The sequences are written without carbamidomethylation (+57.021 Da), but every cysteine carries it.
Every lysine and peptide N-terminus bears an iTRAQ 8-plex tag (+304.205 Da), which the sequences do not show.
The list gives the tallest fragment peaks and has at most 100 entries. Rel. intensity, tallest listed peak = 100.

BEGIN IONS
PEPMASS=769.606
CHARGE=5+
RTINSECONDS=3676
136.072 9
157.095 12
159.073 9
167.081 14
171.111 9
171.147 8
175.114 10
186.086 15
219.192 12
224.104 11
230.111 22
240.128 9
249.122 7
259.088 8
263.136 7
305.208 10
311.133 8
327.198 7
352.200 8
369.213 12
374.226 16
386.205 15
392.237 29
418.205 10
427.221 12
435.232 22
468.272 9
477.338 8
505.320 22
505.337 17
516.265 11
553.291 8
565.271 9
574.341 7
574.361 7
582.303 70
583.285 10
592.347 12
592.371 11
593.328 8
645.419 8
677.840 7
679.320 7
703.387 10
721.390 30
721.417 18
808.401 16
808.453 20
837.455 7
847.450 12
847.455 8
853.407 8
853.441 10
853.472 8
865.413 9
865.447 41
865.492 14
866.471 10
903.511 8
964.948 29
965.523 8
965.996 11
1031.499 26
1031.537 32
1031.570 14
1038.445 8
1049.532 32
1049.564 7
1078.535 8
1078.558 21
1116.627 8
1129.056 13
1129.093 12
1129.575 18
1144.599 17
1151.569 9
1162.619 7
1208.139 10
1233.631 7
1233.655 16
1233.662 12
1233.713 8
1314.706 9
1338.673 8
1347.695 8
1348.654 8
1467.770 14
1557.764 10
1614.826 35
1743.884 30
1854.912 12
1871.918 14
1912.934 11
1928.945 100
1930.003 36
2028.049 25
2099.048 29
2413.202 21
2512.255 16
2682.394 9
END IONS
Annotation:
* 1928.945 = y16
* 582.303 = y4
* 865.447 = b6
* 1614.826 = y13
* 1049.532 = b8
* 1031.537 = b8-H2O
* 1743.884 = y14
* 721.390 = b4
* 2099.048 = y18
* 2028.049 = y17
* 230.111 = internal TGA
* 435.232 = y3
* 505.320 = b2
* 2413.202 = y22
* 1144.599 = b9-H2O
* 2512.255 = y23
* 186.086 = internal GQ
* 1871.918 = y15
* 1467.770 = y12
* 1129.056 = y20^2
* 847.450 = b6-H2O
* 1854.912 = y15-NH3
* 1233.662 = b10
* 427.221 = y6^2
* 369.213 = internal PSIA
* 157.095 = internal VG
* 592.371 = b3
* 853.441 = y6
* 418.205 = y3-NH3
* 703.387 = b4-H2O
* 1314.706 = b11-H2O
* 1151.569 = y9-NH3
* 565.271 = y4-NH3
* 2682.394 = y25
* 171.111 = internal AV
* 1038.445 = y8-NH3
* 477.338 = a2
* 1078.535 = y19^2
* 574.341 = b3-H2O
* 837.455 = a6
* 1162.619 = b9
* 679.320 = y5-H2O
* 677.840 = y11^2
Peptide: SLSESGPSIAVVGVTGAVGQEFLSVLSDRDFPYR
Reliability: 0.99
Modified residues: only the fixed ones; Calculated mass: 3842.9997 Da; Cleavages seen: 22 of 33; Observed mass: 3842.994 Da; Cleavage: one end was not made by the enzyme; Order taken from the database: S1-L2, S5-G6, P7-S8, G13-V14, S24-D28, R29-D30, P32-R34

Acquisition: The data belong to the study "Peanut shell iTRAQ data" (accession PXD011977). The origin of the sample is Arachis hypogaea. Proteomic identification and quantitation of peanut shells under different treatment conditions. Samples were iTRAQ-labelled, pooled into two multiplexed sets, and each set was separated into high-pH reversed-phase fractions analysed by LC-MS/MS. iTRAQ-labelled peptides pooled, fractionated by high-pH (pH 9.8) reversed-phase HPLC on a Prominence system, fractions analysed on a TripleTOF 5600. Sample conditions: run type: fraction series; material: shell; extract: high-pH reversed-phase peptide fraction; itraq channels: mixed treatment conditions. Digest: trypsin. Data were collected on TripleTOF 5600.